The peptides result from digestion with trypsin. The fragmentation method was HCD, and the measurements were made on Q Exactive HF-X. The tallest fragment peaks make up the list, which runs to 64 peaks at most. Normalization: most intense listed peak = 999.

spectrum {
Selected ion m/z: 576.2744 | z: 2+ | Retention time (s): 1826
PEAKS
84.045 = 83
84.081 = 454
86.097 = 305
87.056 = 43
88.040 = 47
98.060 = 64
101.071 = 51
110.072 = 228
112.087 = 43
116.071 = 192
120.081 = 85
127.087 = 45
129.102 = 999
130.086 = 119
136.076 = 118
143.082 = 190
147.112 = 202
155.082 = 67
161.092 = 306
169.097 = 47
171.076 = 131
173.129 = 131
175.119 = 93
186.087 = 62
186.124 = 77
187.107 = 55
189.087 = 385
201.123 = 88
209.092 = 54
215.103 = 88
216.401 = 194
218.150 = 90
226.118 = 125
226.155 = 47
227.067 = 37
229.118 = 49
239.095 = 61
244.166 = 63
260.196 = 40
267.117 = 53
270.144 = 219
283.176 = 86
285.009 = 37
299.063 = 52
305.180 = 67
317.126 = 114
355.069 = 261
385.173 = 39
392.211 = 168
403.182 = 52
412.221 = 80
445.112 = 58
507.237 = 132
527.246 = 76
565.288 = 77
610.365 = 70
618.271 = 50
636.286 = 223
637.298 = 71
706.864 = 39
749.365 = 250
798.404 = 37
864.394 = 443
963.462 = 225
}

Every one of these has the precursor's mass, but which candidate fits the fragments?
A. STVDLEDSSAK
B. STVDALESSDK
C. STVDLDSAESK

A = STVDLEDSSAK. Counting the matched b and y ions gives 11 for A, 6 for B and 7 for C.

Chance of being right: 99%
Peaks accounted for: 147.112 is y1 +K; 218.150 is y2 +A; 305.180 is y3 +S; 392.211 is y4 +S; 507.237 is y5 +D; 636.286 is y6 +E; 749.365 is y7 +L; 864.394 is y8 +D; 963.462 is y9 +V; 189.087 is b2 +ST; 403.182 is b4 +VD; 129.102 is y1-H2O; 130.086 is y1-NH3; 201.123 is y2-NH3; 618.271 is y6-H2O; 171.076 is b2-H2O; 270.144 is b3-H2O; 385.173 is b4-H2O; 161.092 is a2; 187.107 is VD-CO internal; 215.103 is VD internal; 229.118 is DL internal; 84.045 is E-H2O immonium; 84.081 is K-NH3 immonium; 86.097 is L/I immonium; 88.040 is D immonium